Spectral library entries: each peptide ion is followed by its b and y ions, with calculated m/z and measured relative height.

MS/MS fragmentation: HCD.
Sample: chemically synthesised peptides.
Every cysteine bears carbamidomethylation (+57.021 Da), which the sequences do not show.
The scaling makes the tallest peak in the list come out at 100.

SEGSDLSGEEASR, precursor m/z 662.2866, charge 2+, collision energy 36
175.119 / 7 y1+
217.082 / 40 b2+
262.151 / 5 y2+
274.103 / 14 b3+
333.188 / 12 y3+
361.135 / 2 b4+
462.231 / 15 y4+
476.162 / 5 b5+
589.246 / 2 b6+
591.273 / 7 y5+
648.295 / 48 y6+
676.278 / 1 b7+
735.327 / 100 y7+
848.411 / 38 y8+
963.438 / 27 y9+
1050.470 / 12 y10+
1107.491 / 46 y11+

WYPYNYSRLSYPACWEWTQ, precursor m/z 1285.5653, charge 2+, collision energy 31
147.076 / 42 y1+
248.124 / 83 y2+
350.150 / 37 b2+
434.203 / 52 y3+
749.325 / 8 y5+
887.372 / 7 b6+
909.356 / 8 y6+
1077.446 / 100 y8+
1110.994 / 18 y17++
1130.505 / 14 b8+
1240.509 / 16 y9+
1243.589 / 17 b9+
1330.621 / 26 b10+
1493.685 / 73 b11+

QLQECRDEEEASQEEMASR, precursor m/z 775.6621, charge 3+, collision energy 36
175.119 / 39 y1+
242.150 / 21 b2+
262.151 / 18 y2+
333.188 / 31 y3+
370.208 / 4 b3+
464.229 / 54 y4+
593.271 / 62 y5+
659.272 / 4 b10++
722.314 / 93 y6+
833.852 / 3 y14++
850.372 / 48 y7+
913.868 / 28 y15++
937.404 / 81 y8+
978.389 / 30 y16++
1008.441 / 49 y9+
1042.418 / 100 y17++
1098.960 / 18 y18++
1137.484 / 23 y10+
1188.495 / 10 b9+
1266.527 / 13 y11+
1317.538 / 4 b10+
1395.569 / 5 y12+

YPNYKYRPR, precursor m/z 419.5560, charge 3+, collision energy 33
175.119 / 25 y1+
261.123 / 13 b2+
272.172 / 13 y2+
296.172 / 2 y4++
360.219 / 9 y5++
375.166 / 22 b3+
415.198 / 5 b6++
428.273 / 3 y3+
441.751 / 28 y6++
493.248 / 4 b7++
498.772 / 82 y7++
538.230 / 5 b4+
547.299 / 100 y8++
591.336 / 9 y4+
666.325 / 4 b5+
719.431 / 6 y5+
882.494 / 2 y6+

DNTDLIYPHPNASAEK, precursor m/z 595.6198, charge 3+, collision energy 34
147.113 / 39 y1+
230.077 / 29 b2+
276.155 / 3 y2+
331.125 / 4 b3+
358.682 / 6 y7++
427.212 / 22 y8++
434.225 / 3 y4+
475.738 / 37 y9++
505.262 / 5 y5+
557.270 / 22 y10++
619.305 / 5 y6+
670.354 / 6 y12++
716.357 / 100 y7+
778.391 / 3 y14++
835.383 / 4 b7+
835.413 / 4 y15++
853.416 / 13 y8+
950.469 / 46 y9+
1113.532 / 14 y10+

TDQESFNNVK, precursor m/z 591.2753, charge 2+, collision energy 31
147.113 / 60 y1+
217.082 / 65 b2+
246.181 / 21 y2+
345.140 / 30 b3+
354.687 / 7 y6++
360.224 / 10 y3+
483.238 / 12 y8++
621.336 / 36 y5+
708.367 / 100 y6+
837.410 / 99 y7+
965.469 / 34 y8+
1080.496 / 8 y9+

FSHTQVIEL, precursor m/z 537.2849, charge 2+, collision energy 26
132.102 / 42 y1+
235.108 / 1 b2+
261.145 / 25 y2+
301.140 / 2 b5++
350.674 / 10 b6++
372.167 / 4 b3+
374.229 / 6 y3+
407.216 / 10 b7++
471.738 / 9 b8++
473.214 / 6 b4+
473.297 / 1 y4+
601.273 / 23 b5+
700.341 / 100 b6+
702.403 / 1 y6+
813.425 / 70 b7+
942.468 / 45 b8+